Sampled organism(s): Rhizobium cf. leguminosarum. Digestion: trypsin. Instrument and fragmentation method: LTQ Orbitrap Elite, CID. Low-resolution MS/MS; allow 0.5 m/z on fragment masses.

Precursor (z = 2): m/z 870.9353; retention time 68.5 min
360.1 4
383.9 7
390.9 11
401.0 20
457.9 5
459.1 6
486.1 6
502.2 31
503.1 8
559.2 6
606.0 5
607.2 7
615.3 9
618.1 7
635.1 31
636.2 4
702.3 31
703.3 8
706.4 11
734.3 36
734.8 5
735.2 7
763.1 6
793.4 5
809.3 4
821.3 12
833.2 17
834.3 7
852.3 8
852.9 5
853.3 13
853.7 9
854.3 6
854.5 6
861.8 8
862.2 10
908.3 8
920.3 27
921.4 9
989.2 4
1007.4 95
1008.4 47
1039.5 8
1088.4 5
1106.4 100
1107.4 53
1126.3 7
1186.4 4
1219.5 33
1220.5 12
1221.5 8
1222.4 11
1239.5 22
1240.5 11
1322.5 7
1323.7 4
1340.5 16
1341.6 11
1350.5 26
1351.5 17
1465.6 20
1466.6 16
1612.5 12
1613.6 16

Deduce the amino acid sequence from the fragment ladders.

Neutral precursor mass: 1739.856 Da, from m/z 870.9353 at charge 2+.

Starting from water plus a proton (19.018), the y series reads from the C-terminus:
y? 401.0: +382.0 = a stretch that the mass alone does not identify
y? 502.2: +101.2 = T
y? 615.3: +113.1 = L/I
y? 702.3: +87.0 = S
y? 833.2: +130.9 = M
y? 920.3: +87.1 = S
y? 1007.4: +87.1 = S
y? 1106.4: +99.0 = V
y? 1219.5: +113.1 = L/I
y? 1350.5: +131.0 = M
y? 1465.6: +115.1 = D
y? 1612.5: +146.9 = F
Beyond the last y ion, up to the whole peptide (MH+): 128.4 = K/Q

b series, N-terminal end first, starting from the mass of a proton (1.007):
b? 390.9: +389.9 = a stretch that the mass alone does not identify
b? 635.1: +244.2 = a gap that could be D + E, or F + P, or L/I + M, or M(+15.99) + P
b? 734.3: +99.2 = V
b? 821.3: +87.0 = S
b? 908.3: +87.0 = S
b? 1039.5: +131.2 = M
b? 1126.3: +86.8 = S
b? 1239.5: +113.2 = L/I
b? 1340.5: +101.0 = T
Whole peptide (MH+, less water) minus the last b ion: 382.4 = a stretch that the mass alone does not identify

So far the sequence reads (K/Q)FDMLVSSMSLT{382.0}, with masses in place of the unread parts. Mass does not tell L from I, so L stands for either.

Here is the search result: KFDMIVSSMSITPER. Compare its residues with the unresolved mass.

- PER: calculated 382.196, observed 382.0
The peptide's calculated mass is 1739.859 Da.

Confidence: near certain, 99%
Marked peaks:
- 390.9: b3
- 401.0: y3
- 502.2: y4
- 503.1: y4+i
- 607.2: a5
- 615.3: y5
- 618.1: b5-NH3
- 635.1: b5
- 636.2: b5+i
- 702.3: y6
- 703.3: y6+i
- 706.4: a6
- 734.3: b6
- 793.4: a7
- 821.3: b7
- 833.2: y7
- 834.3: y7+i
- 861.8: precursor-H2O(2+)
- 908.3: b8
- 920.3: y8
- 921.4: y8+i
- 1007.4: y9
- 1008.4: y9+i
- 1039.5: b9
- 1088.4: y10-H2O
- 1106.4: y10
- 1107.4: y10+i
- 1126.3: b10
- 1219.5: y11
- 1220.5: y11+i
- 1222.4: b11-NH3
- 1239.5: b11
- 1240.5: b11+i
- 1322.5: b12-H2O
- 1340.5: b12
- 1341.6: b12+i
- 1350.5: y12
- 1351.5: y12+i
- 1465.6: y13
- 1466.6: y13+i
- 1612.5: y14